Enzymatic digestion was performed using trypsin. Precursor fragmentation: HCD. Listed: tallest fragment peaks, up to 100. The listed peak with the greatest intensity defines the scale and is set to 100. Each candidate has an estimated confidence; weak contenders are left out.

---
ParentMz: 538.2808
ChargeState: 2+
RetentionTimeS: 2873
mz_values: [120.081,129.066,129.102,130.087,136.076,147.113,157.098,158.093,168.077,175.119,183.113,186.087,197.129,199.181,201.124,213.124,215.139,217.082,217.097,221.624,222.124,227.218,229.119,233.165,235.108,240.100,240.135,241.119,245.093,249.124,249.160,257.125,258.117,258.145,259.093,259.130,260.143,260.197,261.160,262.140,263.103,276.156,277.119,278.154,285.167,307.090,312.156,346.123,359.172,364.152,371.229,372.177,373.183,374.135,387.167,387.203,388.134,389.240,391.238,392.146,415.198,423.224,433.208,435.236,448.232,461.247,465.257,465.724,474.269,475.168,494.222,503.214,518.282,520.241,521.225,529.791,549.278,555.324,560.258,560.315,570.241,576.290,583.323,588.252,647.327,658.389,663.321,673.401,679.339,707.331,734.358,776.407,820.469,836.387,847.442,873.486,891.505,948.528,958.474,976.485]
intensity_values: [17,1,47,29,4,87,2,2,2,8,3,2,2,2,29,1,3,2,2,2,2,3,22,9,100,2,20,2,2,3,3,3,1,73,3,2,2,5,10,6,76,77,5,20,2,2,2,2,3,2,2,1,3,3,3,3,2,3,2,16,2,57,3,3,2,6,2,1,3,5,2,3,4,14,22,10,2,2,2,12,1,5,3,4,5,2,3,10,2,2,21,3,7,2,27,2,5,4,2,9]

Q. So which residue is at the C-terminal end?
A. It is lysine (K).

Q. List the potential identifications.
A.
  VEISEEELK (high)

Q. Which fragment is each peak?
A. 129.102: y1-H2O, 130.087: y1-NH3, 147.113: y1, 201.124: a2, 229.119: b2, 260.197: y2, 346.123: int. SEE, 359.172: y6-NH3++, 371.229: y3-H2O, 372.177: int. EEL, 388.134: int. EEE, 389.240: y3, 475.168: int. SEEE, 518.282: y4, 647.327: y5, 734.358: y6, 847.442: y7, 958.474: y8-H2O, 976.485: y8
Probable second peptide in the scan: RQYQMQLNNPYR, charge 3, m/z 537.60; its peaks: 175.119: y1, 285.167: b2, 435.236: y3, 448.232: b3, 549.278: y4, 576.290: b4, 663.321: y5, 707.331: b5, 776.407: y6